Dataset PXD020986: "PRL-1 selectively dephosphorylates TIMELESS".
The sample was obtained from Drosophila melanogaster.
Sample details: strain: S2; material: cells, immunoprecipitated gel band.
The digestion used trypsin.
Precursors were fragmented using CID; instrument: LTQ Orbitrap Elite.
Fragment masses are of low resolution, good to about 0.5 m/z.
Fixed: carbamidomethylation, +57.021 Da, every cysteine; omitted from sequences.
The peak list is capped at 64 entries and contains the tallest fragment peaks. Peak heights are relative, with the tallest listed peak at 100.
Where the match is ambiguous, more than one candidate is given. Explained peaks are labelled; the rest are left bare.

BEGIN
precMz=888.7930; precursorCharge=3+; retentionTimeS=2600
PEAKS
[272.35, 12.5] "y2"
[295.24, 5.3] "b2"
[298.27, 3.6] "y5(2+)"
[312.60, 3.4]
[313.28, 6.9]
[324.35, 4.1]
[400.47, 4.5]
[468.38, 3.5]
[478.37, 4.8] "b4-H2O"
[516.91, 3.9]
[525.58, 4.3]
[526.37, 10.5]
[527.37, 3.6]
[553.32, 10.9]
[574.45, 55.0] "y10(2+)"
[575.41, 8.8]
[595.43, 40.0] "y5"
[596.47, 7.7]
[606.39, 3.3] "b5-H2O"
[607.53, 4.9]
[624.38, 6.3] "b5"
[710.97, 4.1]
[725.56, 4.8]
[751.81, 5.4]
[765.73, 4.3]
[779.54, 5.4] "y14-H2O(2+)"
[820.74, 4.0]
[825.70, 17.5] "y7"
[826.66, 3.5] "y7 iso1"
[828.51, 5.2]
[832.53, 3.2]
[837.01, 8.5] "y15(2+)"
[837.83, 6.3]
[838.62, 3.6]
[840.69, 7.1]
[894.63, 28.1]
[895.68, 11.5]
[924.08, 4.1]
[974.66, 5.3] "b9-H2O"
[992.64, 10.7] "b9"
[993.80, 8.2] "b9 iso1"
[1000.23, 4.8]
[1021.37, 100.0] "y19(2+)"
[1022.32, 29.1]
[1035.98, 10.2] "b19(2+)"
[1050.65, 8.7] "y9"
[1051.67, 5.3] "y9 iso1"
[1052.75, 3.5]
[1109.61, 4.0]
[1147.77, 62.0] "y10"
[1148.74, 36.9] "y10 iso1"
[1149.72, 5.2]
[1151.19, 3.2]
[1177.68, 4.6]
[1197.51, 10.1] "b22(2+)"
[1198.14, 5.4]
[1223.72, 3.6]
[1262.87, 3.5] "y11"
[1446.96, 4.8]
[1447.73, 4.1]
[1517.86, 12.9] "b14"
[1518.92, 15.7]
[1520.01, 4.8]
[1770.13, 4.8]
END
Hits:
#1 FFNSKPVTAPAELDPPKTEPPEPR	0.90
Elemental formula: C122H186N30O37; Calculated mass: 2663.3595 Da; Precursor error: -0.9 ppm; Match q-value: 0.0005; Protein: Period circadian protein (per, P07663); Location: 626-649; Precursor neutral mass: 2663.357 Da